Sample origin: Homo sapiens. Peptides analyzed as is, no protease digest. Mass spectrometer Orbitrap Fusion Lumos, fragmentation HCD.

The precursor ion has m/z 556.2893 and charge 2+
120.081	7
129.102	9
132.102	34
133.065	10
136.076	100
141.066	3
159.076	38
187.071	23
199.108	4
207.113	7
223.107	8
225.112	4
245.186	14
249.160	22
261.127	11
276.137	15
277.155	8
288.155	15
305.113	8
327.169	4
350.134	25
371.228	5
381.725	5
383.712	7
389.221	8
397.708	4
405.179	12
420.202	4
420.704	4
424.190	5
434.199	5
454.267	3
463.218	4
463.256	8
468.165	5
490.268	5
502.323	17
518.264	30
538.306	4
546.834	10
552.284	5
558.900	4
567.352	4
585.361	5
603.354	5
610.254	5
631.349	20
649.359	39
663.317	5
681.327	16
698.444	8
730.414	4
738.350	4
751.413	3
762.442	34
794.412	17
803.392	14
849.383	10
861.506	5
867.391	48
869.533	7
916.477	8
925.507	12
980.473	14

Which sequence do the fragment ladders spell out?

Precursor (2+) at m/z 556.2893: neutral mass 1110.564 Da.

In the y series, reading runs from the C-terminus and begins at water plus a proton (19.018):
y1 132.102: +113.084 = L/I
y2 245.186: +113.084 = L/I
y4 502.323: +257.137 = a gap consistent with E + K, or R + T
y5 649.359: +147.036 = M(+15.99)
y6 762.442: +113.083 = L/I
y7 925.507: +163.065 = Y
Subtracting the last y ion from MH+: 186.06 = a gap consistent with W, or A + D, or E + G

Here is the b series, read from the N-terminus and starting from a proton (1.007):
b? 187.071: +186.064 = a gap consistent with W, or A + D, or E + G
b? 350.134: +163.063 = Y
b? 463.218: +113.084 = L/I
b? 610.254: +147.036 = M(+15.99)
b? 738.350: +128.096 = K
b? 867.391: +129.041 = E
b? 980.473: +113.082 = L/I
What is left from the last b ion to MH+ less water: 113.09 = L/I

These steps get as far as (186.064 Da)YLM[Oxidation]KELL, leaving the gaps open. Leu and Ile weigh the same, so both are written L.

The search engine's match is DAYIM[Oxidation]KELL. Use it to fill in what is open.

186.064: DA, 186.064 by calculation
Calculated mass 1110.563 Da; observed 1110.564 Da.

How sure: almost certain
Marked peaks: {"y1": 132.102, "y2": 245.186, "y4": 502.323, "y5": 649.359, "y6": 762.442, "y6++": 381.725, "y7": 925.507, "y7++": 463.256, "b2": 187.071, "b3": 350.134, "b4": 463.218, "b5": 610.254, "b6": 738.350, "b7": 867.391, "b7++": 434.199, "b8": 980.473, "y5-CH4SO": 585.361, "y5-H2O": 631.349, "y6-CH4SO": 698.444, "y7-CH4SO": 861.506, "b7-CH4SO": 803.392, "b7-H2O": 849.383, "b8-CH4SO": 916.477, "a2": 159.076, "int(YI-CO)": 249.160, "int(IM[Oxidation])": 261.127, "int(M[Oxidation]K)": 276.137, "int(YI)": 277.155, "int(KEL)": 371.228, "int(IM[Oxidation]K)": 389.221, "int(M[Oxidation]KE)": 405.179, "int(YIM[Oxidation])": 424.190, "int(IM[Oxidation]KE)": 518.264, "int(YIM[Oxidation]K)": 552.284, "immonium Y": 136.076}